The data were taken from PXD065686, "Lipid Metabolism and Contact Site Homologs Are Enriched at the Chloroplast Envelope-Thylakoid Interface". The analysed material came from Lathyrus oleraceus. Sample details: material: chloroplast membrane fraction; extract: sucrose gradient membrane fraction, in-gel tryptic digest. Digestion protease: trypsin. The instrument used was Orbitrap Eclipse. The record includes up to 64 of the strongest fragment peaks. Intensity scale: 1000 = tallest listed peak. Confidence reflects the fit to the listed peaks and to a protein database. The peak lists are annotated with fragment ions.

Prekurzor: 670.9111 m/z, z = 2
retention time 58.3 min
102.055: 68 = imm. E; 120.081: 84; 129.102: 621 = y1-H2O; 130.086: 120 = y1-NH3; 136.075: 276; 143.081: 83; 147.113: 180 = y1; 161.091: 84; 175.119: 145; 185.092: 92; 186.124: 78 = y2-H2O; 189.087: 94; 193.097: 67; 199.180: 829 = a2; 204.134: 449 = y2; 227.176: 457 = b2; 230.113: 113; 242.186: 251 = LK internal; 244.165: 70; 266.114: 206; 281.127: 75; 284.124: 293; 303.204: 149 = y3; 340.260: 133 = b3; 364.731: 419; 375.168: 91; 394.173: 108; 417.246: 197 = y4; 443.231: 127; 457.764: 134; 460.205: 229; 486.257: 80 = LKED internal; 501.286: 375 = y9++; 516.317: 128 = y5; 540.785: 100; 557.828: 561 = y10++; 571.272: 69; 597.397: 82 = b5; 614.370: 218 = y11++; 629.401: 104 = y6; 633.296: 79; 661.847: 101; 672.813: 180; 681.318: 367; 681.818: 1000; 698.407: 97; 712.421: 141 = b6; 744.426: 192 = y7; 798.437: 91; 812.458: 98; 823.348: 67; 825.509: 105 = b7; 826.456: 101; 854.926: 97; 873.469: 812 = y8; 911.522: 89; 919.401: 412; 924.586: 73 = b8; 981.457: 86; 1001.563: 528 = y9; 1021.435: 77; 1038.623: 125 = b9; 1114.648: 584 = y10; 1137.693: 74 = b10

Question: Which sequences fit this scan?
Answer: IILKEDIVNVGK
Posterior probability: 99%
Could also be: none close

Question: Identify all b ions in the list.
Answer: b2, b3, b5, b6, b7, b8, b9 and b10.

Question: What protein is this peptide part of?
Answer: Large ribosomal subunit protein bL9c (RPL9, P11894, Pisum sativum), residues 49 to 60 (not unique: other genes encoding it, 1).

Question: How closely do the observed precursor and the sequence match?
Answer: The calculated m/z equals 670.9110; accordingly, the error equals +0.1 ppm.